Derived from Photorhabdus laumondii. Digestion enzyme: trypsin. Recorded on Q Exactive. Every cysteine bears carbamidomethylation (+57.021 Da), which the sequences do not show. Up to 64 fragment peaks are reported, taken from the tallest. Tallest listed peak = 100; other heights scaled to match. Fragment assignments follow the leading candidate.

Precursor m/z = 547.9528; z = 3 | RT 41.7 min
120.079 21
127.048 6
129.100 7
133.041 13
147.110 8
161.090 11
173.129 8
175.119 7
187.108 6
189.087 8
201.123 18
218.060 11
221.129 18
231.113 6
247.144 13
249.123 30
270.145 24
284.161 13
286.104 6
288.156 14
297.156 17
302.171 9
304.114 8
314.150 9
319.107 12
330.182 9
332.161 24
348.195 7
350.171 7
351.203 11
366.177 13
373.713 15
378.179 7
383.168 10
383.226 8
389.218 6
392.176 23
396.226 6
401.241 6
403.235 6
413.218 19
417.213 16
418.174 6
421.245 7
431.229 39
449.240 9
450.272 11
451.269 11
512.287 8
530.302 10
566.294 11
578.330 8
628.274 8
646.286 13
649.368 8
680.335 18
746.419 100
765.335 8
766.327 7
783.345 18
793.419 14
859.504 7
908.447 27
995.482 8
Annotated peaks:
y1+ 147.110
y3+ 351.203
y4+ 450.272
y5+ 578.330
y6+ 649.368
y7+ 746.419
y7++ 373.713
y8+ 859.504
b2+ 218.060
b3+ 319.107
b4+ 418.174
b6+ 646.286
b7+ 783.345
b7++ 392.176
y1-H2O+ 129.100
b6-H2O+ 628.274
b7-H2O+ 765.335
b7-H2O++ 383.168
a1+ 133.041
int PAQ 297.156
int IDH 366.177
int PAQV 396.226
immonium F 120.079
b7-H2O+ 13C 766.327
Best hit: CGTVIDHIPAQVGFK (99%)
Modified residues: only the fixed ones
Calculated monoisotopic mass: 1640.8345 Da
Share of listed intensity explained: 42%
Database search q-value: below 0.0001
Source protein: Aspartate carbamoyltransferase regulatory chain (pyrI, Q7MZ14)
Protein's organism: Photorhabdus laumondii
Measured neutral mass: 1640.837 Da
Order not fixed by the main ion series: C1-G2, I5-D6, G13-F14